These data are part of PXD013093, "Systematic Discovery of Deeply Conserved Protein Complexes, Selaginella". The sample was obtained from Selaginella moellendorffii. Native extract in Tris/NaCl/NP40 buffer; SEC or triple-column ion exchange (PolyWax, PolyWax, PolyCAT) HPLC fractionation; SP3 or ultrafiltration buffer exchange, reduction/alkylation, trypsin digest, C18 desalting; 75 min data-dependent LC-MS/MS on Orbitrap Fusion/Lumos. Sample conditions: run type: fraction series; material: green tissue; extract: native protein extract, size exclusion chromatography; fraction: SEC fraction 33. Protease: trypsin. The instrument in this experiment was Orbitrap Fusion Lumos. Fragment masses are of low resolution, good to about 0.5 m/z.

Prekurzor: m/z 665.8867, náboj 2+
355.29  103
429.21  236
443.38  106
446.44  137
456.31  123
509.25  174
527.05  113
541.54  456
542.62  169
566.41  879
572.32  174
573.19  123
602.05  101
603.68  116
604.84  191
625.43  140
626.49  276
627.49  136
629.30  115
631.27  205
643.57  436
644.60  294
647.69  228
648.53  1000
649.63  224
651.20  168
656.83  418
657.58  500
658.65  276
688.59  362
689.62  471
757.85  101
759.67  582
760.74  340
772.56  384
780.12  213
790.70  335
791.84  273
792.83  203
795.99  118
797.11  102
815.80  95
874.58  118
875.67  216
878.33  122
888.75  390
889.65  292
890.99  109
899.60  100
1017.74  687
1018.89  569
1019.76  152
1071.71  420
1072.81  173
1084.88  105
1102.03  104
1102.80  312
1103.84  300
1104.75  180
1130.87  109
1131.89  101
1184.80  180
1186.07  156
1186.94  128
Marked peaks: 541.54: y5+, 688.59: y6+, 759.67: y7+, 888.75: y8+, 1017.74: y9+, 1130.87: y10+, 443.38: b4+, 572.32: b5+, 643.57: b6+, 790.70: b7+, 1071.71: b10+, 1184.80: b11+, 625.43: b6-H2O+, 772.56: b7-H2O+, 656.83: p-H2O++, 542.62: y5+ isotope, 760.74: y7+ isotope, 1072.81: b10+ isotope
Proposed sequence: SLIEEAFPALLK
Assignment confidence: almost certain
Mods: none
Explained intensity: 36%
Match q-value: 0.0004
Neutral mass: 1329.759 Da
Residues the ladder does not order: S1-L2, P8-L10